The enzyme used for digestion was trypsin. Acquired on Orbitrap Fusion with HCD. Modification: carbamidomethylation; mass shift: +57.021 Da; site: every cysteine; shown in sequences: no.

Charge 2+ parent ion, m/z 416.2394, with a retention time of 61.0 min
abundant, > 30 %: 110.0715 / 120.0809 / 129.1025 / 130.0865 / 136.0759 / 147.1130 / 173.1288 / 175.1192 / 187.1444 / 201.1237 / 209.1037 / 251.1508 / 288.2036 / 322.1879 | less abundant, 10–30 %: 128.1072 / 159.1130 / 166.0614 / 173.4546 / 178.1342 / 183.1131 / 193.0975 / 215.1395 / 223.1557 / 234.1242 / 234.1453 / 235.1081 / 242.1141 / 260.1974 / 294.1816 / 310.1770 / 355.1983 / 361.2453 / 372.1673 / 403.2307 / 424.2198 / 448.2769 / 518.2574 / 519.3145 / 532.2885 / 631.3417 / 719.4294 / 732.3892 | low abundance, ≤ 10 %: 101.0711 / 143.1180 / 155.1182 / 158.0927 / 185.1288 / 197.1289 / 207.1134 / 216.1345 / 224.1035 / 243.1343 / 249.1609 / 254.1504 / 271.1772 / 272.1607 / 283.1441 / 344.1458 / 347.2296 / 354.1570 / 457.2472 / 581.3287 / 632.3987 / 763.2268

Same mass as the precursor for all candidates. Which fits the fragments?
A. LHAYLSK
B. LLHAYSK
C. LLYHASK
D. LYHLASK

The answer is A.

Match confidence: good
Peak assignments: {"110.0715": "imm. H", "129.1025": "y1-H2O", "130.0865": "y1-NH3", "136.0759": "imm. Y", "147.1130": "y1", "216.1345": "y2-H2O", "223.1557": "a2", "234.1242": "b4-H2O++", "234.1453": "y2", "251.1508": "b2", "322.1879": "b3", "347.2296": "y3", "372.1673": "HAY internal", "581.3287": "y5"}